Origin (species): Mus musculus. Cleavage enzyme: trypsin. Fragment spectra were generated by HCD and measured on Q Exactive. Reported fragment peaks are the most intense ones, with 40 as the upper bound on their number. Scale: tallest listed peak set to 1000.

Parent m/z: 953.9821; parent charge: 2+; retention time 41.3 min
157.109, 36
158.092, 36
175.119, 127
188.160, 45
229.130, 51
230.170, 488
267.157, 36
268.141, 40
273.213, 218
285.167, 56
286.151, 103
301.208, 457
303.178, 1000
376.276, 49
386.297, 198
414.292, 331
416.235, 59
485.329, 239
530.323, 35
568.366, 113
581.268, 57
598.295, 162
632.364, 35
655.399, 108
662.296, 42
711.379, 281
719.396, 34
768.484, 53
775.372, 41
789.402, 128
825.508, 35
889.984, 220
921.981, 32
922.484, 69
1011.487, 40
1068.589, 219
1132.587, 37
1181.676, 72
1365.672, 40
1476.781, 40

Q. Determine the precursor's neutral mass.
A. 1905.950 Da, which is the difference m/z − 1.00728 multiplied by 2.

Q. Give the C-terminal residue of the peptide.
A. R, that is, arginine.

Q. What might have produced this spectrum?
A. [TMT6plex]-AIAM[Oxidation]SLGQDIPM[Oxidation]DQR
Certainty: very strong
Also possible: none

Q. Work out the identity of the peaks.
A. 175.119 y1; 303.178 y2; 662.296 y5; 775.372 y6; 301.208 b1; 414.292 b2; 485.329 b3; 632.364 b4; 719.396 b5; 1132.587 b9; 157.109 y1-H2O; 158.092 y1-NH3; 285.167 y2-H2O; 286.151 y2-NH3; 598.295 y5-CH4SO; 711.379 y6-CH4SO; 1011.487 y9-CH4SO; 568.366 b4-CH4SO; 655.399 b5-CH4SO; 768.484 b6-CH4SO; 825.508 b7-CH4SO; 1068.589 b9-CH4SO; 1181.676 b10-CH4SO; 273.213 a1; 386.297 a2; 921.981 precursor-CH4SO^2+; 230.170 cleaved tag; 922.484 precursor-CH4SO^2+ isotope

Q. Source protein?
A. E3 ubiquitin-protein ligase HUWE1 (Huwe1, Q7TMY8), residues 1378 to 1392.

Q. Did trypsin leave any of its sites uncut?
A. Count: 0.

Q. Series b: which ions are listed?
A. b1, b2, b3, b4, b5 and b9.